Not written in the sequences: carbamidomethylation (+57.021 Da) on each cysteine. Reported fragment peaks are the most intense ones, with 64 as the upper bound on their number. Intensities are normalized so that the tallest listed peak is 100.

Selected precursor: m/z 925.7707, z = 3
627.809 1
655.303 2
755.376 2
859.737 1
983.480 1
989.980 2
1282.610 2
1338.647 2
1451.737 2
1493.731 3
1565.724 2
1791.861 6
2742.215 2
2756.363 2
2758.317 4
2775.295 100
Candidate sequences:
#1 VVGGEEARPNSWPWQVSLQYSSNGK [60%]
Annotated peaks:
655.303  y6
859.737  y23+++
983.480  y9
1282.610  b12
1338.647  y24++
1493.731  y13
1565.724  b14

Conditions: Cleaved with trypsin.